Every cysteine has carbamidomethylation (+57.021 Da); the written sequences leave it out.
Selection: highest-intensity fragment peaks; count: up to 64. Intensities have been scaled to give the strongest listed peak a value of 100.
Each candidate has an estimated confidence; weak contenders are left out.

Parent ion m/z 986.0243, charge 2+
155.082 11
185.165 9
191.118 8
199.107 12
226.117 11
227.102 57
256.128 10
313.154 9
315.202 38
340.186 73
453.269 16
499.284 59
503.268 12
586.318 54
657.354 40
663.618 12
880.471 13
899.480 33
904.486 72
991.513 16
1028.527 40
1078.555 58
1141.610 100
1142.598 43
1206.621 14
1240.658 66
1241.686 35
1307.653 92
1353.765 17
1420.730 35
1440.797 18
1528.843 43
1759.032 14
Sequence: AFGPASSLVLEEIASPSPAK
Reliability: almost certain
Alternatives: nothing close
Modifications: none
Monoisotopic mass: 1970.0361 Da
Share of listed intensity explained: 44%
Bonds covered: 10 of 19
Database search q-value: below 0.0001
Protein match: Probable oxidoreductase (PA5234, Q9HTV6)
Position in protein: 8-27
Organism: Pseudomonas aeruginosa
Measured neutral mass: 1970.034 Da
Order taken from the database: A1-S6, E12-I13, P16-S17, P18-K20
What each peak is:
315.202,y3
499.284,y5
586.318,y6
657.354,y7
899.480,y9
1028.527,y10
1141.610,y11
1240.658,y12
1353.765,y13
1440.797,y14
191.118,a2
155.082,internal GP
226.117,internal GPA
256.128,internal PAS
Probably mixed in: IVPELITQSSPGDLFVTR [z=2] - y8 904.486, y9 991.513, y10 1078.555, y12 1307.653

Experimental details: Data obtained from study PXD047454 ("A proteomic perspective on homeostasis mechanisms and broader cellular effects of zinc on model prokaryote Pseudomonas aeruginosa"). The sample was obtained from Pseudomonas aeruginosa PAO1. Sample details: material: cells; medium: M9 minimal medium; time: 16 h (mid-log phase). Protease for the digest: trypsin. Acquired on Q Exactive.